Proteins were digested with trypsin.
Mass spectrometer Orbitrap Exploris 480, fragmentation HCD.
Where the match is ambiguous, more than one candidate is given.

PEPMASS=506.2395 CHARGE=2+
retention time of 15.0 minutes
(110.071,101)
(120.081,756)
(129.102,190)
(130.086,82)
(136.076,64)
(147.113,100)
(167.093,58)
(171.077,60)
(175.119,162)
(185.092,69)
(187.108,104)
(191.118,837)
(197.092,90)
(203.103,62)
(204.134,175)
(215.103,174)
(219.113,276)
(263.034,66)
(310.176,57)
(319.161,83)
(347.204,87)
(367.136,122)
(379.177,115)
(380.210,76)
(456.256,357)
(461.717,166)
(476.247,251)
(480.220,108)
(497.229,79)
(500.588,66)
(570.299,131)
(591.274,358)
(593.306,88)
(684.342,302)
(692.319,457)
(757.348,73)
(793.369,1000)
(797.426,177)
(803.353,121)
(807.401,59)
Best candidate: AFTTDEATR
Est. probability: 0.99
Modified residues: none
Calculated monoisotopic mass: 1010.4669 Da
Error: -2.4 ppm
Cleavages seen: 6 of 8
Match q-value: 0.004
Protein's organism: Streptomyces albidoflavus
Precursor neutral mass: 1010.464 Da
Order not fixed by the main ion series: A1-F2, A7-T8
Peaks accounted for:
F immonium	120.081
y1+	175.119
TT-H2O internal	185.092
a2+	191.118
TT internal	203.103
b2+	219.113
y3+	347.204
y8-H2O++	461.717
y4+	476.247
y5+	591.274
y6+	692.319
y7+	793.369